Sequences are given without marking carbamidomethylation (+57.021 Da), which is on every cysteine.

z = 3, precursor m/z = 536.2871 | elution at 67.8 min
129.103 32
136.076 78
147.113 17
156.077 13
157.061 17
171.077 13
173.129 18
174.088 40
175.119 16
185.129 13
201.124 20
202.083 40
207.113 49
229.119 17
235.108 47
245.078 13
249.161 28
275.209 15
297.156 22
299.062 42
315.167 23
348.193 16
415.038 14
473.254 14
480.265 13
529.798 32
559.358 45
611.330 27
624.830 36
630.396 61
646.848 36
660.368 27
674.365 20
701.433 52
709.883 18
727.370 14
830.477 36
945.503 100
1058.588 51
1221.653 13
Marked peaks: 129.103 (y1-18); 136.076 (Imm-Y); 147.113 (y1); 173.129 (SI-28 internal); 174.088 (a2); 185.129 (IA internal); 201.124 (SI internal); 202.083 (b2); 207.113 (AY-28 internal); 229.119 (LD internal); 235.108 (AY internal); 245.078 (DE internal); 275.209 (y2); 297.156 (b3-18); 315.167 (b3); 348.193 (IAY internal); 473.254 (y9^2+); 529.798 (y10^2+); 559.358 (y5); 611.330 (y11^2+); 630.396 (y6); 646.848 (y12^2+); 701.433 (y7); 830.477 (y8); 945.503 (y9); 1058.588 (y10); 1221.653 (y11)
Peptide call: NSIAYLDEAAGNLKK (99%)
PTMs: none
Chemical formula: C70H115N19O24
Backbone bonds with an ion: 11 of 14
Protein: Collagen alpha-1(II) chain (COL2A1, P02458)
Location: 1395-1409
Species: Homo sapiens
Residues the ladder does not order: N1-S2, G11-L13

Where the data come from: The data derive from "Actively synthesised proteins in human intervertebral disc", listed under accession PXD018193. Organism of origin: Homo sapiens. Conditions of this sample: material: annulus fibrosus; clinical group: adolescent idiopathic scoliosis (young, non-degenerated); treatment: ex vivo explant culture with heavy arginine and lysine in hypoxia (1% oxygen); time: 7 days; medium: arginine- and lysine-free alpha-MEM with 10% dialysed FBS, Arg6 and Lys4. Proteins were proteolysed with trypsin. Peptides were fragmented with HCD and the spectra were recorded on Orbitrap Fusion Lumos.